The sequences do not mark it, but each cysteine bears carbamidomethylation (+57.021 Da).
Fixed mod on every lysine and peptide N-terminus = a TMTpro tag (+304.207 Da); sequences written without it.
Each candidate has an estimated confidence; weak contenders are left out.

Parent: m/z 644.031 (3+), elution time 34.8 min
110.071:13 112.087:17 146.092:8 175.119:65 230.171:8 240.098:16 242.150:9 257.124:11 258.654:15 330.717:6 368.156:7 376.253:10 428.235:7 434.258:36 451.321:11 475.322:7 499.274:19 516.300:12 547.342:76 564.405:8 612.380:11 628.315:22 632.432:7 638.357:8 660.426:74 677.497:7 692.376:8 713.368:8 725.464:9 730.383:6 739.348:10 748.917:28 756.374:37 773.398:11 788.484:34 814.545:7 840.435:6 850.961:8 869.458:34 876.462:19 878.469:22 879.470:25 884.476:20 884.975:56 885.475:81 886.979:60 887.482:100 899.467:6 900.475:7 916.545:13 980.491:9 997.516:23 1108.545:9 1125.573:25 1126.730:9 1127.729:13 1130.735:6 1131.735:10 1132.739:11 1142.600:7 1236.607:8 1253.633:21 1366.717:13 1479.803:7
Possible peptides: {"ELLQQQLQEANRR": "firm, 99%"}
Mods: only the fixed ones
Elemental formula: C75[13C]7H141N25[15N]2O26
Monoisotopic mass: 1929.0717 Da
Intensity explained: 50%
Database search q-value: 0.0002
Protein: GA-binding protein subunit beta-2 (GABPB2, Q8TAK5)
Taxon: Homo sapiens
Labelled peaks: 112.087 immonium R-NH3; 175.119 y(1); 242.150 int LQ; 257.124 int QQ; 258.654 y(4)²⁺; 428.235 y(3)-NH3; 434.258 b(1); 499.274 y(4)-NH3; 516.300 y(4); 547.342 b(2); 628.315 y(5)-NH3; 632.432 a(3); 638.357 prec-NH3³⁺; 660.426 b(3); 692.376 y(11)²⁺; 748.917 y(12)²⁺; 756.374 y(6)-NH3; 773.398 y(6); 788.484 b(4); 869.458 y(7)-NH3; 916.545 b(5); 997.516 y(8)-NH3; 1125.573 y(9)-NH3; 1142.600 y(9); 1253.633 y(10)-NH3; 1366.717 y(11)-NH3; 1479.803 y(12)-NH3

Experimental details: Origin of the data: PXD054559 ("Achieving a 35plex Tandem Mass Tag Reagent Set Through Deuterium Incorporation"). The sample originates from Homo sapiens. Sample conditions: material: cells. Enzyme used for proteolysis: trypsin. Ions fragmented via HCD.